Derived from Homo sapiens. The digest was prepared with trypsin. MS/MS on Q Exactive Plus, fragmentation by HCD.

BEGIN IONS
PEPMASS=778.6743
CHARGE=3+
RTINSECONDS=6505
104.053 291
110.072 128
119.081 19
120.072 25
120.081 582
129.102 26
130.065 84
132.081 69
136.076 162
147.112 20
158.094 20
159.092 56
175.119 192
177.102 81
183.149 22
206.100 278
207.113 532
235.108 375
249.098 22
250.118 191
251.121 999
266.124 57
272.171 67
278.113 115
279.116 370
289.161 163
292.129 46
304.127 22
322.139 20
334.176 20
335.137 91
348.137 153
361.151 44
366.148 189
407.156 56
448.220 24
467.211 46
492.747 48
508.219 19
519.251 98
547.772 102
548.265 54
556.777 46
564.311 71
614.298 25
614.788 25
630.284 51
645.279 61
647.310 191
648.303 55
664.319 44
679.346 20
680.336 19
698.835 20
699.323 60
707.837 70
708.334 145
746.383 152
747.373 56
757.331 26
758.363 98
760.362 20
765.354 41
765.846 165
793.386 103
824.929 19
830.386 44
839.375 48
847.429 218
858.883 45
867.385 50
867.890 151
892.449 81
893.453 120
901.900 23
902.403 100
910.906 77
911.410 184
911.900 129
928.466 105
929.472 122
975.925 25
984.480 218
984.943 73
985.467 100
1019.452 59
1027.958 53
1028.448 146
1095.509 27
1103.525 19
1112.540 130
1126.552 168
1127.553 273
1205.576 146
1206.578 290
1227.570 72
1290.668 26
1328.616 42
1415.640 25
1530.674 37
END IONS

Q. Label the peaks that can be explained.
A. 175.12 -> y1, 289.16 -> y2, 519.25 -> y4, 647.31 -> y5, 746.38 -> y6, 847.43 -> y7, 984.48 -> y8, 492.75 -> y8(2+), 1112.54 -> y9, 556.78 -> y9(2+), 1227.57 -> y10, 614.30 -> y10(2+), 1328.62 -> y11, 1415.64 -> y12, 708.33 -> y12(2+), 1530.67 -> y13, 765.85 -> y13(2+), 839.38 -> y14(2+), 867.89 -> y15(2+), 911.41 -> y16(2+), 984.94 -> y17(2+), 1028.45 -> y18(2+), 279.12 -> b2, 366.15 -> b3, 158.09 -> y1-NH3, 630.28 -> y5-NH3, 830.39 -> y7-NH3, 1095.51 -> y9-NH3, 547.77 -> y9-H2O(2+), 548.27 -> y9-NH3(2+), 699.32 -> y12-H2O(2+), 757.33 -> y13-NH3(2+), 858.88 -> y15-H2O(2+), 902.40 -> y16-H2O(2+), 975.93 -> y17-H2O(2+), 1019.45 -> y18-H2O(2+), 348.14 -> b3-H2O, 251.12 -> a2, 207.11 -> FS-CO internal, 235.11 -> FS internal, 266.12 -> QH internal, 292.13 -> FSG internal, 304.13 -> SFS-H2O internal, 322.14 -> SFS internal, 407.16 -> SGFD internal, 104.05 -> Imm-M, 110.07 -> Imm-H, 120.08 -> Imm-F

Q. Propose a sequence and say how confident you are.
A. MFSFSGFDSTN(+0.98)QHTVQTENR, 99%

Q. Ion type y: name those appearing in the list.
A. y1, y2, y4, y5, y6, y7, y8, y9, y10, y11, y12, y13, y14, y15, y16, y17 and y18.

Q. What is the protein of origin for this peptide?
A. DnaJ homolog subfamily B member 9 (DNAJB9, Q9UBS3), residues 176 to 195.

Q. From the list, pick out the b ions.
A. b2 and b3.

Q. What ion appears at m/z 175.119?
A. At m/z 175.119: y1, corresponding to the last residue (R), charge 1+.